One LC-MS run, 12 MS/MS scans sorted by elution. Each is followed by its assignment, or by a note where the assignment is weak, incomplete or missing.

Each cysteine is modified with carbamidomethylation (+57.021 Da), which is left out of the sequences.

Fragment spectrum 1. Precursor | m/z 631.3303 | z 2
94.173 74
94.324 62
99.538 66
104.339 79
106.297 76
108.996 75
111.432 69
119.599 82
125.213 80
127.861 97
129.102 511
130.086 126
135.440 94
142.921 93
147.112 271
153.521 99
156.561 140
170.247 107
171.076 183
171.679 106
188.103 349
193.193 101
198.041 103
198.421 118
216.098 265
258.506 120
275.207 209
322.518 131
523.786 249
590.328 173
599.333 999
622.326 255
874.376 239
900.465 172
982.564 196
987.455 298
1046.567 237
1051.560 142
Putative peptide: NTPERM[Oxidation]ELKK
Assignment confidence: 70%
Alternatives: something unlisted (prob. 30%)
Observed mass: 1260.646 Da
Annotation: 129.10 y1-H2O, 130.09 y1-NH3, 147.11 y1, 188.10 a2, 216.10 b2, 275.21 y2, 523.79 y8++, 599.33 parent-CH4SO++, 622.33 parent-H2O++, 874.38 b7, 982.56 y8-CH4SO, 987.46 b8, 1046.57 y8

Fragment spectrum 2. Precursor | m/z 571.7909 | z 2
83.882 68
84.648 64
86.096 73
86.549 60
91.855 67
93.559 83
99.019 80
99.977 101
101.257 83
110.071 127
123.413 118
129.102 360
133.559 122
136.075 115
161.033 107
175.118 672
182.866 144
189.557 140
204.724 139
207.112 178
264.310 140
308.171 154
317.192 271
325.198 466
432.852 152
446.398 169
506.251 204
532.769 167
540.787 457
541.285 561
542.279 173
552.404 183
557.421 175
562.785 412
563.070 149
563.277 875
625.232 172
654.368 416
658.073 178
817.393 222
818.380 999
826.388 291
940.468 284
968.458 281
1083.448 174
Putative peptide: unidentified
Observed mass: 1141.567 Da

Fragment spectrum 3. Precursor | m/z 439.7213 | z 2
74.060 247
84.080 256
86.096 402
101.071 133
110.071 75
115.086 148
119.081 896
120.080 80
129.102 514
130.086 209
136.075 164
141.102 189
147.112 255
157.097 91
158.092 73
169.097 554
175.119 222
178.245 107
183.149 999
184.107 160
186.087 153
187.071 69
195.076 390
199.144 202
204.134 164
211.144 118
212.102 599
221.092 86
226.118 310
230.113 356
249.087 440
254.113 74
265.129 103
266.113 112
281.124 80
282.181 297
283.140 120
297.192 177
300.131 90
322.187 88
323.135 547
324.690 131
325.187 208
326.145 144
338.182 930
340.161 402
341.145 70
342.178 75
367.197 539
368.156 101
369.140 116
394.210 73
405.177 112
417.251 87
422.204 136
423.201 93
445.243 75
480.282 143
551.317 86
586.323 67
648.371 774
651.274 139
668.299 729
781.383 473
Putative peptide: not identified
Observed mass: 877.428 Da

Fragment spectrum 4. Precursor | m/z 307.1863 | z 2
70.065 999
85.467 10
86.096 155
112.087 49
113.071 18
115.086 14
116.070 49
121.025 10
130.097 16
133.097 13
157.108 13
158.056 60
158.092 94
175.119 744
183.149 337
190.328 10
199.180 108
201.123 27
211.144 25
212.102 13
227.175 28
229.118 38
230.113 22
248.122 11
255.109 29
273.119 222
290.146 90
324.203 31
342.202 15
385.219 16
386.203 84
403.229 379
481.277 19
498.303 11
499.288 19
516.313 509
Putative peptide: no peptide assigned
Observed mass: 612.358 Da

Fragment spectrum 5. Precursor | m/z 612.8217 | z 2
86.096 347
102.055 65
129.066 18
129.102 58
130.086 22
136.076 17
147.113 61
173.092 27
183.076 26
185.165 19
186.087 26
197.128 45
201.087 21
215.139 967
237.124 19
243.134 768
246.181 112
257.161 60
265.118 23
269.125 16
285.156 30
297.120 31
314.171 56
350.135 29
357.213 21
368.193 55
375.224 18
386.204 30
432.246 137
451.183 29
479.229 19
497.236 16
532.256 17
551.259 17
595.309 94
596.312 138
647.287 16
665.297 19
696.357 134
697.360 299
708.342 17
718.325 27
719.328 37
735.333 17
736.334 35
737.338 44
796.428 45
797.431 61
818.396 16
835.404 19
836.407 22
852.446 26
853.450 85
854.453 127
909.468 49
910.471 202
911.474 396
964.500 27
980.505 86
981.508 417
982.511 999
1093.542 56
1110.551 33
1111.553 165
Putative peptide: IEQMKEYRK
Assignment confidence: 80%
Alternatives: something unlisted (prob. 20%)
Observed mass: 1223.629 Da
Annotation: 86.10 L/I immonium, 102.06 E immonium, 129.10 y1-H2O, 130.09 y1-NH3, 136.08 Y immonium, 147.11 y1, 215.14 a2, 243.13 b2, 854.45 y6, 964.50 y7-H2O, 982.51 y7, 1093.54 y8-H2O, 1111.55 y8
Further peaks fit a co-eluting peptide: LEAGGVTYGEVK, 2+, precursor 611.82. Ions: 246.18 y2, 314.17 b3, 375.22 y3, 432.25 y4, 595.31 y5, 696.36 y6, 852.45 y8, 909.47 y9, 980.51 y10

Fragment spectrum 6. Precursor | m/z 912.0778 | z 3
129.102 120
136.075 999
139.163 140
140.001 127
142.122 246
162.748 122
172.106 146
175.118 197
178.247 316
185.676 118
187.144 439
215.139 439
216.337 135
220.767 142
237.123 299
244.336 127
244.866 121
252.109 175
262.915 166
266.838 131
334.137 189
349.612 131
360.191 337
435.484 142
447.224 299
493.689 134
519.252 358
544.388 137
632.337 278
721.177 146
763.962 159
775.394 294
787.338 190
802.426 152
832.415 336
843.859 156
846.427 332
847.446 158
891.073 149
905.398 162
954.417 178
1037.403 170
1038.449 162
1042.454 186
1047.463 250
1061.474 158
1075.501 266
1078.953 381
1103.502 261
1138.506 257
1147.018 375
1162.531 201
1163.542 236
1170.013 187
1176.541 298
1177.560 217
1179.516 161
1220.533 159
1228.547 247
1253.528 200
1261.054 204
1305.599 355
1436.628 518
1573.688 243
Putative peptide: none found
Observed mass: 2733.212 Da

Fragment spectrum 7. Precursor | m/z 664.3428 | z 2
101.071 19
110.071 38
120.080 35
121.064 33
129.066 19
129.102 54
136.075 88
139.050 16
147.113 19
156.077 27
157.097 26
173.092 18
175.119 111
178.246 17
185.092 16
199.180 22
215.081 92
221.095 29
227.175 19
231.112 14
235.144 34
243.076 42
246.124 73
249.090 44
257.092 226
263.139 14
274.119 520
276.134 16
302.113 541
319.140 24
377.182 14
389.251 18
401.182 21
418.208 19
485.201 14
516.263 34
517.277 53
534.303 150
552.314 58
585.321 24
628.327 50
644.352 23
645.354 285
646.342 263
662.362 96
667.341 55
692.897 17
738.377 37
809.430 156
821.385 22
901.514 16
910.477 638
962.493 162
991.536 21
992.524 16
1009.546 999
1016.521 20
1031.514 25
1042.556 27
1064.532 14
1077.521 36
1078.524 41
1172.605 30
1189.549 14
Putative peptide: unknown
Observed mass: 1326.671 Da

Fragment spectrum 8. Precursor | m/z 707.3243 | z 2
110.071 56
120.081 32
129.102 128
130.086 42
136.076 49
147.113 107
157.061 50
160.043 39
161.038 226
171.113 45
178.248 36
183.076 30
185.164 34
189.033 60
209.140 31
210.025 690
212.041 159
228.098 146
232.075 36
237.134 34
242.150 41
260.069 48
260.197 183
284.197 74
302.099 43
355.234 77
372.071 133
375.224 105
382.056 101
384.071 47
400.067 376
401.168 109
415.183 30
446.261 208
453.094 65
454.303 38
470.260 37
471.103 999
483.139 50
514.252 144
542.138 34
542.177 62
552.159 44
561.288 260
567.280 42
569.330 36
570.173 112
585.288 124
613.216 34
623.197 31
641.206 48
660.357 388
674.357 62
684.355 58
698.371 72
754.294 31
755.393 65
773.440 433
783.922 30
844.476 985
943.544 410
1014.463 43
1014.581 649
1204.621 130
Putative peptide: unknown
Observed mass: 1412.634 Da

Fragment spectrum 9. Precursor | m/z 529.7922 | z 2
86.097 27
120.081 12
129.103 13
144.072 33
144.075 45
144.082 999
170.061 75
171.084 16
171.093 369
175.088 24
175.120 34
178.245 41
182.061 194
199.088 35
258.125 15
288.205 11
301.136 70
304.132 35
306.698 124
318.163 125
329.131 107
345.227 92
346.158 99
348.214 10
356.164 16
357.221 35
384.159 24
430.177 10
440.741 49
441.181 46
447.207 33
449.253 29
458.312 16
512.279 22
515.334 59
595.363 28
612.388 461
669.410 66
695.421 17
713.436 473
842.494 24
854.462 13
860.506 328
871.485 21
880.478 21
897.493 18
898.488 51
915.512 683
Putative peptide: not identified
Observed mass: 1057.570 Da

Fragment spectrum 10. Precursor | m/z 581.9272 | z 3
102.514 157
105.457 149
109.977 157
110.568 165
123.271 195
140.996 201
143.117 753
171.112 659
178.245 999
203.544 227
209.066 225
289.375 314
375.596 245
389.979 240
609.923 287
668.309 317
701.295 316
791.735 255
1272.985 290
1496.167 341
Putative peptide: no reliable match
Observed mass: 1742.760 Da

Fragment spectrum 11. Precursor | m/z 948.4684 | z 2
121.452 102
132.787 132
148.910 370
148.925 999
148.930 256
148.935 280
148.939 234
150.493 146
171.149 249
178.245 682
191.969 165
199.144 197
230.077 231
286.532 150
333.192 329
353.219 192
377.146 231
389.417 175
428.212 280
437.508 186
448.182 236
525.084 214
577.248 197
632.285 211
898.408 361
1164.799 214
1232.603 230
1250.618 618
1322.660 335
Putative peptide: not identified
Observed mass: 1894.922 Da

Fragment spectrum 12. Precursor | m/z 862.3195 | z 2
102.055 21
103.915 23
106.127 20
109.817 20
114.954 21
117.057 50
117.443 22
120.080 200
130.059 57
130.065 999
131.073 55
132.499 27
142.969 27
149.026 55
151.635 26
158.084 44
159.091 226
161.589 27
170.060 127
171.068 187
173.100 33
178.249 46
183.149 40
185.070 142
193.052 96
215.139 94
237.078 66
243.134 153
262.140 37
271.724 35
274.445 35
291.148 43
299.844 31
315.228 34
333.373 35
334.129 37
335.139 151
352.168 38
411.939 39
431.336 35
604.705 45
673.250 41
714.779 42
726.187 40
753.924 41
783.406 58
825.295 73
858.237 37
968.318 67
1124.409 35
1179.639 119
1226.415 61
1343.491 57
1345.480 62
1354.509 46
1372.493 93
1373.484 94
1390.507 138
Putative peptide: no peptide assigned
Observed mass: 1722.624 Da

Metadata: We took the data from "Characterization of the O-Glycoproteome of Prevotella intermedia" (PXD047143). The biological material was derived from Prevotella intermedia ATCC 25611 = DSM 20706. Sample conditions: strain: ATCC 25611. The digestion used trypsin. Recorded on Orbitrap Fusion Lumos.